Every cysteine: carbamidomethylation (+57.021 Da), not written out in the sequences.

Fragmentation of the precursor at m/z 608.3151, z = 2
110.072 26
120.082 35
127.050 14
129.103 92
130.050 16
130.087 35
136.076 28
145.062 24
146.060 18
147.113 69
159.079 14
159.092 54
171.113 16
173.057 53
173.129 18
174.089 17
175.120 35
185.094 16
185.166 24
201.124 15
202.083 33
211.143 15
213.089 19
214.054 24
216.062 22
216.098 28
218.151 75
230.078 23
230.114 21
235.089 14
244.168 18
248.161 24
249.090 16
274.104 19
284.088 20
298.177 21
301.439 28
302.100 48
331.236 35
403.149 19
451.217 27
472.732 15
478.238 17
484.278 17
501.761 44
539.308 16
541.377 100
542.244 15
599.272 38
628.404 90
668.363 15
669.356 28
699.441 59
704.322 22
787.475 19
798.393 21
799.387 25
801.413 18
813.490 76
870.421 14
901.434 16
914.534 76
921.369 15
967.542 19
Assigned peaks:
- 147.11: y1
- 218.15: y2
- 331.24: y3
- 541.38: y5
- 628.40: y6
- 699.44: y7
- 813.49: y8
- 914.53: y9
- 173.06: b2
- 302.10: b3
- 403.15: b4
- 129.10: y1-H2O
- 130.09: y1-NH3
- 201.12: y2-NH3
- 284.09: b3-H2O
- 145.06: a2
- 274.10: a3
- 159.08: int AS
- 185.09: int SP
- 211.14: int PL
- 216.10: int TN
- 298.18: int SPL
Ranked matches:
1. DGETNASPLIAK [high, 99%]
Elemental formula: C51H86N14O20
Calculated mass: 1214.6143 Da
Bonds covered: 9 of 11
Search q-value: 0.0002
Source protein: Cubilin (cubn, A0A8M9PME6)
Residues: 2057-2068
Organism: Danio rerio
Precursor neutral mass: 1214.616 Da

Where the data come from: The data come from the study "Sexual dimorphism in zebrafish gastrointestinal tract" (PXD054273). This sample is of Danio rerio origin. GI tract homogenized in 1% SDS with sonication; proteins run ~2 cm into 12% SDS-PAGE, in-gel reduction, alkylation and trypsin digestion; peptides extracted with formic acid/acetonitrile; label-free LC-MS/MS on Q Exactive HF. Recorded for this sample: material: gastrointestinal tract. Proteolysis was carried out with trypsin. Instrument: Q Exactive HF; fragmentation: HCD.